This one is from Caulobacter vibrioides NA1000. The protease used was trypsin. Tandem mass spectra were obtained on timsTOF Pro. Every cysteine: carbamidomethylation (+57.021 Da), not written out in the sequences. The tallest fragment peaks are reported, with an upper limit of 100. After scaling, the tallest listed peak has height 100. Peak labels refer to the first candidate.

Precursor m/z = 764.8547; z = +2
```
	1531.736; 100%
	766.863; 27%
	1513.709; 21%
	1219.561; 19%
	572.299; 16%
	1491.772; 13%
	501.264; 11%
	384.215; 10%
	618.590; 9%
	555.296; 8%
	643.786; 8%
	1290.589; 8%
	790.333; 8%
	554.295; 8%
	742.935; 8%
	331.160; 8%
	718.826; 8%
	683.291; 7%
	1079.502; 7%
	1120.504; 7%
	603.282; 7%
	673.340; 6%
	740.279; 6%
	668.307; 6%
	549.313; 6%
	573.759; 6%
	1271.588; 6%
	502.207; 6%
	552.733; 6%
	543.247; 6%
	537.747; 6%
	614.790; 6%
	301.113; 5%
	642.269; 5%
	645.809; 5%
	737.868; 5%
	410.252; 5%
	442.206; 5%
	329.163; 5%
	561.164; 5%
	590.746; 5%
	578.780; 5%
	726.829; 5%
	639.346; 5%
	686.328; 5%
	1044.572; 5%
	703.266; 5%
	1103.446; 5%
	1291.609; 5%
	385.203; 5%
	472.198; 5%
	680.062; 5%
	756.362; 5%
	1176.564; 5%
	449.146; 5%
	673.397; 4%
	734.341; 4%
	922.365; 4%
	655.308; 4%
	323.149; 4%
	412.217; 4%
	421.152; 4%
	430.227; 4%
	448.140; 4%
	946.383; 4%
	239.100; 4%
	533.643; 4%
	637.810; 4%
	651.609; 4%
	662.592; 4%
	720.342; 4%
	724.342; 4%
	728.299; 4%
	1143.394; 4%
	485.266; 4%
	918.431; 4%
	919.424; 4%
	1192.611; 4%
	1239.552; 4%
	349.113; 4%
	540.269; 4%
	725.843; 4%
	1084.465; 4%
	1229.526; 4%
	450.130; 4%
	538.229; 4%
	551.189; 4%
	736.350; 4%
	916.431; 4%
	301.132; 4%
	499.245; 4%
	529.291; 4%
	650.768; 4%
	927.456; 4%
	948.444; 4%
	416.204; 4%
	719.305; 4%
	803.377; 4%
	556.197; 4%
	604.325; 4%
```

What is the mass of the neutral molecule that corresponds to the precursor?
The value is 1527.695 Da, the product of (m/z − 1.00728) and 2.

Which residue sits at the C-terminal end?
The residue is glycine (G).

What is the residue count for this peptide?
Number of residues: 16.

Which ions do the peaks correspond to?
y2	239.100
b4	331.160
b5-H2O	412.217
b5	430.227
b6	501.264
b7-H2O	554.295
b7	572.299
b8	673.340
y7	728.299
b10	916.431
b12-NH3	1103.446
b12	1120.504
b13	1219.561
b14	1290.589

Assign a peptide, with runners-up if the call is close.
TATGVAATQDGM[Oxidation]VAYG (prob. 99%)

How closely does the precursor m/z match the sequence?
Expected m/z 764.8510; deviation +4.8 ppm.

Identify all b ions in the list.
b4, b5, b6, b7, b8, b10, b12, b13 and b14.

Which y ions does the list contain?
y2 and y7.

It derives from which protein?
TonB-dependent receptor (CCNA_03248, A0A0H3CB68), residues 475 to 490.